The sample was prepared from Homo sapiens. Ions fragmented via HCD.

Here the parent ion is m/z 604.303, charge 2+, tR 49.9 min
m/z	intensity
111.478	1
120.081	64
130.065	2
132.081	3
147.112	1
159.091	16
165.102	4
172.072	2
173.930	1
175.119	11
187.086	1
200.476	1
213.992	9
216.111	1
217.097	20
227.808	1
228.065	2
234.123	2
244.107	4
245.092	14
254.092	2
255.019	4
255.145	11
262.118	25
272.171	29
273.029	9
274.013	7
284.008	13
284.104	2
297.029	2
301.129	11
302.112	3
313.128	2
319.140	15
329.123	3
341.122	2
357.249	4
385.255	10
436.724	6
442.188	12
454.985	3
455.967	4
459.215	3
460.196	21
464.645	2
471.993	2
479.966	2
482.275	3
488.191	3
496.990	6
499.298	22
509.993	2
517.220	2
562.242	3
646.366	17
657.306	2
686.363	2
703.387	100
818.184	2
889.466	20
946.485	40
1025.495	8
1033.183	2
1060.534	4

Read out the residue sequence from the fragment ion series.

The precursor is at m/z 604.303, its charge is 2+, and its neutral mass is 1206.591 Da.

y-ion series, C-terminus onward, starting at 19.018 (water plus a proton):
y1 175.119: +156.101 = R
y2 272.171: +97.052 = P
y3 385.255: +113.084 = L/I
y4 499.298: +114.043 = N
y5 646.366: +147.068 = F
y6 703.387: +57.021 = G
y7 889.466: +186.079 = W
y8 946.485: +57.019 = G
y9 1060.534: +114.049 = N
Taking the last y ion from MH+ leaves 147.06 = F

The b-ion series, read from the N-terminus, with a start of 1.007 (one proton):
b2 262.118: +261.111 = maybe F + N; order not shown
b3 319.140: +57.022 = G
b5 562.242: +243.102 = maybe D + K, or D + Q, or E + N, or G + W; order not shown

Assigned peptide FNGWGFNLPR, theoretical mass 1206.593 Da. Telling L from I takes more than these masses.

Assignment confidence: 0.99
Fragment assignments:
imm F: 120.081
imm W: 159.091
internal NG: 172.072
y1: 175.119
a2: 234.123
b2-H2O: 244.107
b2-NH3: 245.092
y2-NH3: 255.145
b2: 262.118
y2: 272.171
b3-H2O: 301.129
b3-NH3: 302.112
b3: 319.140
y3: 385.255
y7-NH3^2: 436.724
y4-NH3: 482.275
b4-NH3: 488.191
y4: 499.298
b5: 562.242
y5: 646.366
y6-NH3: 686.363
y6: 703.387
y7: 889.466
y8: 946.485
y9: 1060.534